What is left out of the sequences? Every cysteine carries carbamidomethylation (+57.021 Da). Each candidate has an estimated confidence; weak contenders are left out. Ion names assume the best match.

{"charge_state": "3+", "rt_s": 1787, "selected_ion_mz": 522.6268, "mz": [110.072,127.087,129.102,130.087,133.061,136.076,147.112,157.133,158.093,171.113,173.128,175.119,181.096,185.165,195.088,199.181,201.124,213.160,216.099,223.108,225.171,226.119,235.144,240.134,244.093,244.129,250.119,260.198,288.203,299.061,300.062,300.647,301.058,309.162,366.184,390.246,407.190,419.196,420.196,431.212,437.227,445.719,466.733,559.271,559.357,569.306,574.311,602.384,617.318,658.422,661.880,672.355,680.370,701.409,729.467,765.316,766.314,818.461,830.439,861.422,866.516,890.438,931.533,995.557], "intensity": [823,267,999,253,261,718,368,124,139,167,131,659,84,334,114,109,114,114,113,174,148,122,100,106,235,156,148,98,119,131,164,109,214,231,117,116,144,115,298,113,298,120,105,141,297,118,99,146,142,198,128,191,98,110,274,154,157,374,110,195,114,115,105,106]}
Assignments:
  110.072 imm. H
  129.102 y(1)-H2O
  130.087 y(1)-NH3
  147.112 y(1)
  195.088 b(2)
  260.198 y(2)
  309.162 b(6)-H2O(2+)
  366.184 b(3)
  420.196 b(4)-NH3
  431.212 TISE internal
  437.227 b(4)
  602.384 y(5)
  617.318 b(6)-H2O
  818.461 y(7)
  931.533 y(8)
Top candidate: HGK(carb)APTISEDKVLK - 90%
Modifications: carbamylation on K3; Calculated monoisotopic mass: 1564.8573 Da; Precursor error: +0.8 ppm; Matched intensity: 35%; Bonds covered: 8 of 13; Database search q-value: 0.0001; From protein: Dolichyl-diphosphooligosaccharide--protein glycosyltransferase subunit 2 (DPMN_069810, A0A9D3YZQ2); Location: 219-232; Taxon: Dreissena polymorpha; Stretches of unproven order: H1-G2, P5-T6, S8-E9, D10-V12

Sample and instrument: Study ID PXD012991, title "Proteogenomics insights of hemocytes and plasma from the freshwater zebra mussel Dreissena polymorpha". Taxon: Dreissena polymorpha. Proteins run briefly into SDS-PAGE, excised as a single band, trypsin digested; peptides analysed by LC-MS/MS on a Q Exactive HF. Protein digestion was performed with trypsin.